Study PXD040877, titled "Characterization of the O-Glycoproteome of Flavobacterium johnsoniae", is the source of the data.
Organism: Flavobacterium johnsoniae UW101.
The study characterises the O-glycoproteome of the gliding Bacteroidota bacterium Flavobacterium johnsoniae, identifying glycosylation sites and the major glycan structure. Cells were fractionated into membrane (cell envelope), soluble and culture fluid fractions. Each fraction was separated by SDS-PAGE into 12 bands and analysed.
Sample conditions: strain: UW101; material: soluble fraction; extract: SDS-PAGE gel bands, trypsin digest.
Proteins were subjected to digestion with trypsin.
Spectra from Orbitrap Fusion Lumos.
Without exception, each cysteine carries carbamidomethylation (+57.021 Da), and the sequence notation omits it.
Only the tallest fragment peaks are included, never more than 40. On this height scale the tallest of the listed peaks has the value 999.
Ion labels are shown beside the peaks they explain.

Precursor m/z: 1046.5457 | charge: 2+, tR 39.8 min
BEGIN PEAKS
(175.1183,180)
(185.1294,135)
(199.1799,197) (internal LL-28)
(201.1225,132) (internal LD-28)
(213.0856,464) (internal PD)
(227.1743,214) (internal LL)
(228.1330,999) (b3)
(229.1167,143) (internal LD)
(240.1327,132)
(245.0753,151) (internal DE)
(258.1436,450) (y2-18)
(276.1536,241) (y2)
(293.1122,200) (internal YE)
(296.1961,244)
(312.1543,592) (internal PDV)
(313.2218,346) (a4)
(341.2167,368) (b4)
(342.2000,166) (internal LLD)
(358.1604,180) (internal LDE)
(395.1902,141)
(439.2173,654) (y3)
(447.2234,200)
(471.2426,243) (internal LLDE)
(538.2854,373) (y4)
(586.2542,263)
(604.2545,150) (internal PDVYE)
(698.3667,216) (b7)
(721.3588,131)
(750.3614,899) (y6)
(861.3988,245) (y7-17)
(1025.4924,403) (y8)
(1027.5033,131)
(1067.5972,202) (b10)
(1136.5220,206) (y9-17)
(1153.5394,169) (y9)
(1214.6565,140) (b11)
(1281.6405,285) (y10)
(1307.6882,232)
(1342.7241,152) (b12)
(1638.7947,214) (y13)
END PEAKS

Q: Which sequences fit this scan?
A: AGVLLDELKQFQPDVYEK, firm

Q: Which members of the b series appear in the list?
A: b3, b4, b7, b10, b11 and b12.

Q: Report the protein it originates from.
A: Mannose-1-phosphate guanylyltransferase (GDP) (Fjoh_0355, A5FN33), residues 194 to 211.

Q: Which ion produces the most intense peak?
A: The peak at m/z 228.1330 is the ion b3, which here means the first 3 residues (AGV), charge 1+.